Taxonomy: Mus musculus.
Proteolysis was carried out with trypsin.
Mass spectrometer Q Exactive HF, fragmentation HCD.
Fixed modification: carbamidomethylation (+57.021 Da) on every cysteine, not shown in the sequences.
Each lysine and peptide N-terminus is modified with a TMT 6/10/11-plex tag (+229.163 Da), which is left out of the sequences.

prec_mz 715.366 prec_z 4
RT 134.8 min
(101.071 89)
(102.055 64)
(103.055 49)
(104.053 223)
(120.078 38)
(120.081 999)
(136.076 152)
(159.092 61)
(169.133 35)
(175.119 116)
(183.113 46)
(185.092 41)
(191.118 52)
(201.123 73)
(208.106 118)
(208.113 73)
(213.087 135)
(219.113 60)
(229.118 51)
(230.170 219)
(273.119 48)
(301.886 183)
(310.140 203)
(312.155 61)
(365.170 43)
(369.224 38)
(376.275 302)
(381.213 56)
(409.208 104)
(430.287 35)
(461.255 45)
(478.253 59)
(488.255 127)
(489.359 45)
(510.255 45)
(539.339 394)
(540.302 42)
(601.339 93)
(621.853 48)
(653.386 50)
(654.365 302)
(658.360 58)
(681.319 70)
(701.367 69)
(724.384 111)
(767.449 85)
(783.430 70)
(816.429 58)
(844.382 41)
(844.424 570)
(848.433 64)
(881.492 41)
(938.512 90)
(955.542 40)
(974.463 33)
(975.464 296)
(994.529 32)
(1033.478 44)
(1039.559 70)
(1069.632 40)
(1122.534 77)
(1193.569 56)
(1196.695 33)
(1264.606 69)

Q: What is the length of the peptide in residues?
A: Its length is 21 residues.

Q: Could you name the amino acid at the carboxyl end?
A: The residue is lysine (K).

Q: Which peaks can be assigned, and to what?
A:
- immonium Q, 101.071
- immonium E, 102.055
- immonium M, 104.053
- immonium F, 120.081
- immonium Y, 136.076
- int. VT-H2O, 183.113
- int. PD-CO, 185.092
- int. FA-CO, 191.118
- int. VT, 201.123
- int. PD, 213.087
- int. FA, 219.113
- int. ID, 229.118
- cleaved tag, 230.170
- int. TGN, 273.119
- int. PPD, 310.140
- int. PDV, 312.155
- y1, 376.275
- int. PPDV, 409.208
- b2, 488.255
- int. PPDVT, 510.255
- y2, 539.339
- b3, 601.339
- y3, 654.365
- y11++, 724.384
- y4, 767.449
- a5, 816.429
- b5, 844.424
- y5, 881.492
- y6, 938.512
- b6, 975.464
- y7, 1039.559
- b7, 1122.534
- b8, 1193.569
- b9, 1264.606

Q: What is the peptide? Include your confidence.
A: EEIDQMFAAFPPDVTGNLDYK
Posterior probability: 99%
Close rivals: none in contention

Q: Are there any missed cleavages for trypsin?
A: None.

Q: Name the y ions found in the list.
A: y1, y2, y3, y4, y5, y6, y7 and y11.

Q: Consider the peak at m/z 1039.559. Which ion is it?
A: Ion: y7. m/z: 1039.559. Corresponds to the last 7 residues (TGNLDYK), charge 1+.